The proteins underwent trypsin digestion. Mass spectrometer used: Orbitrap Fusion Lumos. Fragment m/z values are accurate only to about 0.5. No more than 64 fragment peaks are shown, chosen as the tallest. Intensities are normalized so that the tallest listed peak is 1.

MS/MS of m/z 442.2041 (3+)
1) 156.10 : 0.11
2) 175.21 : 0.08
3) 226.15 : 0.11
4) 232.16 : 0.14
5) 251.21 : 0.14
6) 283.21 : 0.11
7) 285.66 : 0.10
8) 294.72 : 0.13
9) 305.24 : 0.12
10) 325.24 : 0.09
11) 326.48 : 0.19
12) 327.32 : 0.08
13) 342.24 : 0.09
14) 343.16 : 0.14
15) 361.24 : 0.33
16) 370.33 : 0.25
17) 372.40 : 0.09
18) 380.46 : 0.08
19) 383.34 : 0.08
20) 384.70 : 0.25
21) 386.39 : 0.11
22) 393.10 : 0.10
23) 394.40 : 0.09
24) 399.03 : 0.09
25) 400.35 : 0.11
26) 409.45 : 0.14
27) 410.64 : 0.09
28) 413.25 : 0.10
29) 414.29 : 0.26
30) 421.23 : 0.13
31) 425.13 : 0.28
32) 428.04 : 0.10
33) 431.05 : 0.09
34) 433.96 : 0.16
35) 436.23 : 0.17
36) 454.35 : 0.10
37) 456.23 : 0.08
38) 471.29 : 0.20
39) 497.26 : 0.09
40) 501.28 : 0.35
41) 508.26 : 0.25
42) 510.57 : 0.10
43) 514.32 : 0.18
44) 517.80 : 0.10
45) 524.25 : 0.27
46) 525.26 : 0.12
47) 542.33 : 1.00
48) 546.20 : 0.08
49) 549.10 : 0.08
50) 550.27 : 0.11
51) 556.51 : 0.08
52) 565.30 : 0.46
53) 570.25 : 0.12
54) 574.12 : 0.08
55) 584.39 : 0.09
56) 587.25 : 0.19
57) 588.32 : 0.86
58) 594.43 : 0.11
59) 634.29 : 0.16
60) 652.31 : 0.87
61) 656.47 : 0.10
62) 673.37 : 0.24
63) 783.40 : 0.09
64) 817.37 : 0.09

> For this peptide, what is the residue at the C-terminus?
It is arginine (R).

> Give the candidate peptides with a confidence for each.
KNVEAMSGM[+15.9949]EGR [99%]

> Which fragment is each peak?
[(542.33, "b5"), (652.31, "y6"), (565.30, "y5"), (361.24, "y3"), (508.26, "y4"), (673.37, "b6"), (471.29, "b4"), (514.32, "a5"), (232.16, "y2"), (409.45, "b8 2+"), (343.16, "y3-H2O"), (226.15, "b2-NH3"), (325.24, "b3-NH3"), (342.24, "b3"), (817.37, "b8"), (783.40, "y7"), (175.21, "y1")]

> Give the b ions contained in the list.
b3, b4, b5, b6 and b8.

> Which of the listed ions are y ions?
y1, y2, y3, y4, y5, y6 and y7.

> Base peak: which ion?
The peak at m/z 542.33 comes from b5, that is, the first 5 residues (KNVEA), charge 1+.

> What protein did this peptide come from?
Troponin I, slow skeletal muscle (TNNI1, A0ABM5G6G3), residues 142 to 153.